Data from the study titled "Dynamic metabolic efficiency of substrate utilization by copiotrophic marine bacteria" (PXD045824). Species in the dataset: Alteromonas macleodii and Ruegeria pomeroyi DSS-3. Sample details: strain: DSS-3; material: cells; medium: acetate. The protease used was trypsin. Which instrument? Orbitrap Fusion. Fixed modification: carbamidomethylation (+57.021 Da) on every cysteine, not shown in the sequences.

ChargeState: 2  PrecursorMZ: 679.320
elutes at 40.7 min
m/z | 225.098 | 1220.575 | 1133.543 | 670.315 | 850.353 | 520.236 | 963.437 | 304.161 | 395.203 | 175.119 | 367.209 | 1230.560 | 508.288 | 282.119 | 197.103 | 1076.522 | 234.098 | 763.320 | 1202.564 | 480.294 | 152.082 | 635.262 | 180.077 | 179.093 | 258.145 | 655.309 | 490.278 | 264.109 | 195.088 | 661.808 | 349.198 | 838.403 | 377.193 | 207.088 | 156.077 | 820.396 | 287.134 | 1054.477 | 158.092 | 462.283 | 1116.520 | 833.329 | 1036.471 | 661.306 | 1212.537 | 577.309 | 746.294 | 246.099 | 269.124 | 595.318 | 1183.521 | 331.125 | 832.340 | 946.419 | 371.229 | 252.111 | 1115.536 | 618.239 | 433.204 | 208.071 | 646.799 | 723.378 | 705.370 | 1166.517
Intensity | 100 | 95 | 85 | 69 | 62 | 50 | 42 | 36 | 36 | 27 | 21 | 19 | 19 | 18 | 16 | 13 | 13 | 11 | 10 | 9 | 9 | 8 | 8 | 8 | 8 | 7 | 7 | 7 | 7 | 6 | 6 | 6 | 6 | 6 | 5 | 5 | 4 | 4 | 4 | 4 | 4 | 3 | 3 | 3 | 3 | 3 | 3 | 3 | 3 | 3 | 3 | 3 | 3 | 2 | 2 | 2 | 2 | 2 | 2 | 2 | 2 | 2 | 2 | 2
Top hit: HSGLISQDSEER
Probability correct: 99%
Modified residues: none
Elemental formula: C54H88N18O23
Monoisotopic mass: 1356.6270 Da
Matched intensity: 88%
Backbone bonds with an ion: 11 of 11
From protein: 2-oxoglutarate dehydrogenase E1 component (sucA, Q5LXC7)
Measured neutral mass: 1356.625 Da
Stretches of unproven order: none
Peak annotations:
y1-NH3 158.09
y1 175.12
a2 197.10
b2-H2O 207.09
b2 225.10
internal-SGL 258.15
b3-H2O 264.11
b3 282.12
y2-NH3 287.13
y2 304.16
internal-SQD 331.13
a4 367.21
internal-SGLI 371.23
b4-H2O 377.19
b4 395.20
y3 433.20
a5 480.29
b5-H2O 490.28
b5 508.29
y4 520.24
b6-H2O 577.31
b6 595.32
y5-NH3 618.24
y5 635.26
p-H2O²⁺ 670.32
b7-H2O 705.37
b7 723.38
y6-NH3 746.29
y6 763.32
b8-H2O 820.40
y7-H2O 832.34
y7-NH3 833.33
b8 838.40
y7 850.35
y8-NH3 946.42
y8 963.44
b10-H2O 1036.47
b10 1054.48
y9 1076.52
y10-H2O 1115.54
y10-NH3 1116.52
y10 1133.54
b11 1183.52
y11-H2O 1202.56
y11 1220.58